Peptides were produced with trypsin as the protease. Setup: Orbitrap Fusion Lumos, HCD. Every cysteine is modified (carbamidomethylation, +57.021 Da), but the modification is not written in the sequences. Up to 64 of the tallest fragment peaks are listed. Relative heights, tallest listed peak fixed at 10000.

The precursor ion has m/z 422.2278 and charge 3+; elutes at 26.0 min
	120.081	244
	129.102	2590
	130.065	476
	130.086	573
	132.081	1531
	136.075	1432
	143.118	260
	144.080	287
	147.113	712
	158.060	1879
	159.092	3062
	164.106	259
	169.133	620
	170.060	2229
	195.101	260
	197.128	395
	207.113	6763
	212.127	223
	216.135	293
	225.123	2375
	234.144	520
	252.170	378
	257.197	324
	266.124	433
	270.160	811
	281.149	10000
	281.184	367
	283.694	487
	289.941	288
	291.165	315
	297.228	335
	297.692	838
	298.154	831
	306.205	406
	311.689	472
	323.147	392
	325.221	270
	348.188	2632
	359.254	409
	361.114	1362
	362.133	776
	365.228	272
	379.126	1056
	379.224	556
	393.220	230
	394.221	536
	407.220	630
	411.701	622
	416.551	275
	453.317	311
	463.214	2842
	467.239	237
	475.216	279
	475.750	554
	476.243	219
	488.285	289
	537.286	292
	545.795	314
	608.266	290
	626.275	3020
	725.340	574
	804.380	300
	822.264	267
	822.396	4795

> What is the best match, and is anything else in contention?
WKKPVYDGGSK
Chance of being right: 99%

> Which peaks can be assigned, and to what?
y1 +K at 147.113; y2 +S at 234.144; y3 +G at 291.165; y4 +G at 348.188; y5 +D at 463.214; y6 +Y at 626.275; y7 +V at 725.340; y8 +P at 822.396; y8 2+ at 411.701; y9 2+ +K at 475.750; y1-H2O at 129.102; y1-NH3 at 130.086; y2-H2O at 216.135; y6-H2O at 608.266; y8-H2O at 804.380; y9-NH3 2+ at 467.239; b2-NH3 at 298.154; b5-NH3 2+ at 311.689; b6-NH3 2+ at 393.220; prec-NH3 3+ at 416.551; KPV internal at 325.221; KKPV internal at 453.317; PVYD internal at 475.216; KPVY internal at 488.285; Y immonium at 136.075; W immonium at 159.092

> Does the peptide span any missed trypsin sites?
Yes, 1: after K2.